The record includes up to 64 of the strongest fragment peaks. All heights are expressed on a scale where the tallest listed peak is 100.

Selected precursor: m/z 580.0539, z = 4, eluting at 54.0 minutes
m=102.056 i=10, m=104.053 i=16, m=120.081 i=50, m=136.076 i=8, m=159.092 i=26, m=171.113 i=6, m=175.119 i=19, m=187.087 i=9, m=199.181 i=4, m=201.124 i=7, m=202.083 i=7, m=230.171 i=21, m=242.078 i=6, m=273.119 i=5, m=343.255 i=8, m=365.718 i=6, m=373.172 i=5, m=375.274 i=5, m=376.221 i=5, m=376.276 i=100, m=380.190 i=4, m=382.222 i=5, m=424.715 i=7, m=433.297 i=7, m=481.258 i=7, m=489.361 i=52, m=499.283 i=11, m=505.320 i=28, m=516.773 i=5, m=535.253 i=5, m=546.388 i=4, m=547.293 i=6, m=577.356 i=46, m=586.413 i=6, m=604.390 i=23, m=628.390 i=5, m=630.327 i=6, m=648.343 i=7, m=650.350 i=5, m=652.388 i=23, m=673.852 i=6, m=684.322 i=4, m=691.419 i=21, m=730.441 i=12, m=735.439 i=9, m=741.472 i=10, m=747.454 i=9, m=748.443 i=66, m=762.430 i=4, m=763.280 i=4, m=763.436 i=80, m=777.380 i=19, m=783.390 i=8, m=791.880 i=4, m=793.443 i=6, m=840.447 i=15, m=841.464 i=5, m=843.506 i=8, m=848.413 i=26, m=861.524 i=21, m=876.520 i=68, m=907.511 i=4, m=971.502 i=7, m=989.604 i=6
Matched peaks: 376.276 y1+; 505.320 y2+; 652.388 y3+; 840.447 y5+; 971.502 y6+; 547.293 b3+; 648.343 b4+; 777.380 b5+; 848.413 b6+; 630.327 b4-H2O+; 273.119 internal ASN; 102.056 Imm-E; 104.053 Imm-M; 120.081 Imm-F; 230.171 intact tag
Call: (tmt)-STETEALASNLMGMFEK(tmt)
How sure: 99%
Mods: a TMT 6/10/11-plex tag on the N-terminus and a TMT 6/10/11-plex tag on K17
Chemical formula: C94[13C]8H167N21[15N]2O33S2
Share of listed intensity explained: 34%
Bond coverage: 9 of 16
Protein match: Rab GDP dissociation inhibitor alpha (Gdi1, P50398)
Measured neutral mass: 2316.186 Da
Peptide ends: one end was not made by the enzyme

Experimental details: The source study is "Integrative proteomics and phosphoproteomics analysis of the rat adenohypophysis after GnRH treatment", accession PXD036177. The sample material stems from Rattus norvegicus. Experimental condition: material: adenohypophysis; multiplexed conditions: negative control and GnRH (gonadorelin) treated. Protease for the digest: trypsin. Which instrument and fragmentation? Q Exactive HF and HCD.